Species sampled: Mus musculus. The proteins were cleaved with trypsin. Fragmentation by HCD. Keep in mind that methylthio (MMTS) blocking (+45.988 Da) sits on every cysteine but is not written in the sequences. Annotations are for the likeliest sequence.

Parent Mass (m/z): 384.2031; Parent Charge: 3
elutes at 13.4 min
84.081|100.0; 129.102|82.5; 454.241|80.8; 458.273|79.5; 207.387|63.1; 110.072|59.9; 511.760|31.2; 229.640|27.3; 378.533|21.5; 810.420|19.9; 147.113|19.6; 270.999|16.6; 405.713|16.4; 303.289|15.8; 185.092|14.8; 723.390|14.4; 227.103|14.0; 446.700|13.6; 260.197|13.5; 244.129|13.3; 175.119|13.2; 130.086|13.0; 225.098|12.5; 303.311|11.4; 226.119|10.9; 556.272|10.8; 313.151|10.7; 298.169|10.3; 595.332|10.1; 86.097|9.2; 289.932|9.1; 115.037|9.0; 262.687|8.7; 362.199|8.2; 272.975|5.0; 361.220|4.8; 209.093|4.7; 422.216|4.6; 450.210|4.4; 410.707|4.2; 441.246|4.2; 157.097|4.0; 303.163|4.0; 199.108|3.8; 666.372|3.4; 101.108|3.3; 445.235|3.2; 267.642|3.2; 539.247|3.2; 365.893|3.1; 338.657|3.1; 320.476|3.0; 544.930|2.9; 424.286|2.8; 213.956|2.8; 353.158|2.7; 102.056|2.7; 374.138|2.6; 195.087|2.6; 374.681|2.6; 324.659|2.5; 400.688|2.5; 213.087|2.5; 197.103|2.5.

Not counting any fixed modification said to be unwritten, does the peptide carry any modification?
No, nothing to report.

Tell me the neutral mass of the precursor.
Neutral mass = 3 × (m/z − 1.00728) = 1149.587 Da.

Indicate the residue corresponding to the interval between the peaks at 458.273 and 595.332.
The gap equals 137.059 and corresponds to histidine (H), which has a residue mass of 137.059.

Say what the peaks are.
m/z 102.06: immonium E
m/z 110.07: immonium H
m/z 175.12: y1
m/z 229.64: y4 2+
m/z 298.17: y5 2+
m/z 338.66: b6-NH3 2+
m/z 361.22: y3
m/z 441.25: y4-NH3
m/z 445.24: b8 2+
m/z 458.27: y4
m/z 539.25: b5-NH3
m/z 556.27: b5
m/z 595.33: y5
m/z 666.37: y6

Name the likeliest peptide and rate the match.
QQVEAHPVSR - very high

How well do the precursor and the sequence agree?
Taking 384.2036 as the calculated m/z, the error equals -1.4 ppm.

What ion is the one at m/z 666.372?
The m/z 666.372 peak is y6, meaning the last 6 residues (AHPVSR), charge 1+.

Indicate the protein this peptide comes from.
Small integral membrane protein 19 (Smim19, Q80ZU4), residues 79 to 88.